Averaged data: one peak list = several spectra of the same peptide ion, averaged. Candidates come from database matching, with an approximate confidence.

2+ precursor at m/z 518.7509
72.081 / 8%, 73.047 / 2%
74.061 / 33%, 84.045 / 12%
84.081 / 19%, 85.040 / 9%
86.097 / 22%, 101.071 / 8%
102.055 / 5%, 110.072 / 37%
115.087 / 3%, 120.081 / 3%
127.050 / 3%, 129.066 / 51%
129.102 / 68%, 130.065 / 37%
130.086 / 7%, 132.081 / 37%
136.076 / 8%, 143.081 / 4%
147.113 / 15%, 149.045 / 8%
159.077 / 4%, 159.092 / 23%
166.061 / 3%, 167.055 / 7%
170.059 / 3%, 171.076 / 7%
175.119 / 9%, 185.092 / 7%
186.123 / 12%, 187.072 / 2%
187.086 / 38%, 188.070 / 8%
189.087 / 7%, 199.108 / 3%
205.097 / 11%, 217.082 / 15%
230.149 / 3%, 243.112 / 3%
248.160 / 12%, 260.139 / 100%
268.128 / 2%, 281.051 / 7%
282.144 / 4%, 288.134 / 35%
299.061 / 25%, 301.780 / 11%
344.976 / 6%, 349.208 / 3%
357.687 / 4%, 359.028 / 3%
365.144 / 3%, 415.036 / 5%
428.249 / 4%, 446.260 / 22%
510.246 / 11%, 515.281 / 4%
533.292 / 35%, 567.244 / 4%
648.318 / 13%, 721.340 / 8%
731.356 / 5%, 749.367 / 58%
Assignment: TWTDSPTTK (0.99)
PTMs: none; Theoretical neutral mass: 1035.4873 Da; Intensity explained: 52%; Residues the ladder does not order: T1-W2
Labelled peaks:
72.081 / 8% [?], 73.047 / 2% [?]
74.061 / 33% [a1], 84.045 / 12% [?]
84.081 / 19% [imm. K-NH3], 85.040 / 9% [?]
86.097 / 22% [?], 101.071 / 8% [?]
102.055 / 5% [?], 110.072 / 37% [?]
115.087 / 3% [?], 120.081 / 3% [?]
127.050 / 3% [?], 129.066 / 51% [?]
129.102 / 68% [y1-H2O], 130.065 / 37% [?]
130.086 / 7% [y1-NH3], 132.081 / 37% [?]
136.076 / 8% [?], 143.081 / 4% [?]
147.113 / 15% [y1], 149.045 / 8% [?]
159.077 / 4% [?], 159.092 / 23% [imm. W]
166.061 / 3% [?], 167.055 / 7% [?]
170.059 / 3% [?], 171.076 / 7% [?]
175.119 / 9% [?], 185.092 / 7% [int SP]
186.123 / 12% [?], 187.072 / 2% [?]
187.086 / 38% [?], 188.070 / 8% [?]
189.087 / 7% [int TD-CO], 199.108 / 3% [int PT]
205.097 / 11% [?], 217.082 / 15% [int TD]
230.149 / 3% [y2-H2O], 243.112 / 3% [?]
248.160 / 12% [y2], 260.139 / 100% [a2]
268.128 / 2% [?], 281.051 / 7% [?]
282.144 / 4% [?], 288.134 / 35% [b2]
299.061 / 25% [?], 301.780 / 11% [?]
344.976 / 6% [?], 349.208 / 3% [y3]
357.687 / 4% [?], 359.028 / 3% [?]
365.144 / 3% [?], 415.036 / 5% [?]
428.249 / 4% [y4-H2O], 446.260 / 22% [y4]
510.246 / 11% [?], 515.281 / 4% [y5-H2O]
533.292 / 35% [y5], 567.244 / 4% [?]
648.318 / 13% [y6], 721.340 / 8% [?]
731.356 / 5% [y7-H2O], 749.367 / 58% [y7]

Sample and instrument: Species of origin: Escherichia coli. Ion dissociation was performed by HCD.